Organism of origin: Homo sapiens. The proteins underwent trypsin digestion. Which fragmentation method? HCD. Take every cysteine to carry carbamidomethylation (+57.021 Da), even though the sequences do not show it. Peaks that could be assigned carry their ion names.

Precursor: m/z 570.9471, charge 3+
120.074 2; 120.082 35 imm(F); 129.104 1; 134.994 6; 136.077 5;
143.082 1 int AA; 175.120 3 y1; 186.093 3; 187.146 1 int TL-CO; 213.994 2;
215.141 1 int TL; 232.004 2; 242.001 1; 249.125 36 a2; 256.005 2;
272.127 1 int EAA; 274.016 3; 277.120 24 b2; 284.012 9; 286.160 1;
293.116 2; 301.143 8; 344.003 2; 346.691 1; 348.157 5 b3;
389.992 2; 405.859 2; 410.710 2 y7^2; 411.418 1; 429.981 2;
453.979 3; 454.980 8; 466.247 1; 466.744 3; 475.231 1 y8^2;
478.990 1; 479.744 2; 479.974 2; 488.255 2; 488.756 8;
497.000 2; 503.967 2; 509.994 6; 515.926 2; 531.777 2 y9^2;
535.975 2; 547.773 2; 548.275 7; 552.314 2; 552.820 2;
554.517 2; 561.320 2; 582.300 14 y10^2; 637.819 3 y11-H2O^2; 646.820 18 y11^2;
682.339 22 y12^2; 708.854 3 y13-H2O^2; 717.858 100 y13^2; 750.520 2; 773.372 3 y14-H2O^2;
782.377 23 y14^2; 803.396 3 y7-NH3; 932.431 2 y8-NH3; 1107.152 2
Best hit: FEAAETLEEAAMRSR
Match confidence: 99%
Modifications: none
Molecular formula: C71H115N21O26S
Intensity explained: 72%
Bonds covered: 9 of 14
Source protein: Kinesin light chain 1 (KLC1, Q07866)
Protein positions: 480-494
Organism: Homo sapiens